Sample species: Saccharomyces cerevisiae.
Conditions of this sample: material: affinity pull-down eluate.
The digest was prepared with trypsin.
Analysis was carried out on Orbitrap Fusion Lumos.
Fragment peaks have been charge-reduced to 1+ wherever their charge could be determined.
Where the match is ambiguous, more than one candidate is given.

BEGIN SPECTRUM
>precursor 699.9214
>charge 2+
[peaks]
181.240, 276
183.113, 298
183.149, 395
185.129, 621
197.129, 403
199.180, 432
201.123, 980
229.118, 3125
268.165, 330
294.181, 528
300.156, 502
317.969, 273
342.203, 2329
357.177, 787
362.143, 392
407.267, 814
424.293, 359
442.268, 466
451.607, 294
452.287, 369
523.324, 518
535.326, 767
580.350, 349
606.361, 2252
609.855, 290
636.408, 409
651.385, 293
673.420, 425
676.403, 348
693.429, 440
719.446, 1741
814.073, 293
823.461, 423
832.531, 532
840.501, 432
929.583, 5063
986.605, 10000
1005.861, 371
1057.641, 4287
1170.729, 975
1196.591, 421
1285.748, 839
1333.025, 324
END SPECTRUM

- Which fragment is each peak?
  y2 +FK: 294.181
y3 +L: 407.267
y4 +Q: 535.326
y5 +A: 606.361
y6 +L: 719.446
y7 +L: 832.531
y8 +P: 929.583
y9 +G: 986.605
y10 +A: 1057.641
y11 +L: 1170.729
y12 +D: 1285.748
b2 +LD: 229.118
b3 +L: 342.203
a2: 201.123
internal LA: 185.129
internal GPL: 268.165
internal DLA: 300.156
internal DLAG: 357.177
internal PLLAQ: 523.324
internal PLLAQL: 636.408

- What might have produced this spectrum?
  LDLAGPLLAQLFK
Assignment confidence: 99%

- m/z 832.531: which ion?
  m/z 832.531: y7, the last 7 residues (LLAQLFK), charge 1+.

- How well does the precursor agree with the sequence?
  The deviation from the calculated m/z of 699.9214 is 0.0 ppm.

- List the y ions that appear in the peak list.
  y2, y3, y4, y5, y6, y7, y8, y9, y10, y11 and y12.

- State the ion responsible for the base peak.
  For m/z 986.605, the assignment is y9: the last 9 residues (GPLLAQLFK), charge 1+.